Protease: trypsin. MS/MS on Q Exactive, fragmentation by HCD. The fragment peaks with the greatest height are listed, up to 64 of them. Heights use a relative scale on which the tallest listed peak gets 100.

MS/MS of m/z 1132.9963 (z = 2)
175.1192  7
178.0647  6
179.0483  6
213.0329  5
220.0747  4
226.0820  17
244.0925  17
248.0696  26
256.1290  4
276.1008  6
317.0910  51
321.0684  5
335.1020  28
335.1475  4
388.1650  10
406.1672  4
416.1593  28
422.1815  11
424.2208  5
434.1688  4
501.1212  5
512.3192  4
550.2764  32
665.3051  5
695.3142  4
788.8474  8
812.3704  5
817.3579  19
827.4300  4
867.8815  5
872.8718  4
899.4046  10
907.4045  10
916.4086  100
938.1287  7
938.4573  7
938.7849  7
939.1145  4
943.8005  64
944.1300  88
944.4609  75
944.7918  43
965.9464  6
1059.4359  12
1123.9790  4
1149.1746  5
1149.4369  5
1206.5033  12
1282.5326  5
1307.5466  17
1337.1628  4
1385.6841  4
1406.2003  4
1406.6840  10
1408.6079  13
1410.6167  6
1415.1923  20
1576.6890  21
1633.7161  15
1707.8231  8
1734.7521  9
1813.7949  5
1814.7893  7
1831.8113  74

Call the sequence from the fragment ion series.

The precursor appears at m/z 1132.9963 with charge 2+; its neutral mass is 2263.978 Da.

y ladder from the C-terminus, baseline water + proton = 19.018:
y1 175.1192: +156.1014 = R
y2 335.1475: +160.0283 = C(+57.02)
y3 422.1815: +87.0340 = S
y4 550.2764: +128.0949 = K
y5 665.3051: +115.0287 = D
y6 812.3704: +147.0653 = F
y7 899.4046: +87.0342 = S
y8 1059.4359: +160.0313 = C(+57.02)
y9 1206.5033: +147.0674 = F
y10 1307.5466: +101.0433 = T
y11 1408.6079: +101.0613 = T
y13 1576.6890: +168.0811 = maybe A + P; order not shown
y14 1633.7161: +57.0271 = G
y15 1734.7521: +101.0360 = T
y16 1831.8113: +97.0592 = P
MH+ - last y ion: 433.17 = an unassigned stretch

b series | from N-terminus | start H+ (1.007):
b2 248.0696: +247.0623 = maybe C(+57.02) + S; order not shown
b3 335.1020: +87.0324 = S
b4 434.1688: +99.0668 = V

Result: {247.0623}SVPTG{168.0811}TTFC[Carbamidomethyl]SFDKSC[Carbamidomethyl]R, incomplete where a mass is shown.

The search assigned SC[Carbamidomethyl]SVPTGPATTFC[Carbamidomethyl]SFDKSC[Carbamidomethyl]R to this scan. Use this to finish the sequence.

The gap of 247.0623 is SC[Carbamidomethyl], calculated 247.063.
The gap of 168.0811 is PA, calculated 168.090.
Total: 2263.966 Da calculated, 2263.978 Da from the precursor.

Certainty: 99%
Fragment annotation:
ion	m/z
y16++	916.4086
y16	1831.8113
b3-H2O	317.0910
y4	550.2764
b3	335.1020
b4-H2O	416.1593
b2	248.0696
y13	1576.6890
y14++	817.3579
y10	1307.5466
y14	1633.7161
y11	1408.6079
y8	1059.4359
y9	1206.5033
y3	422.1815
y7	899.4046
y16-H2O++	907.4045
y15	1734.7521
y13++	788.8474
y16-NH3	1814.7893
y1	175.1192
y17++	965.9464
PTGPA internal	424.2208
y15++	867.8815
y6	812.3704
y5	665.3051
y16-H2O	1813.7949
y2	335.1475
b4	434.1688
parent-H2O++	1123.9790
a2	220.0747
PTG internal	256.1290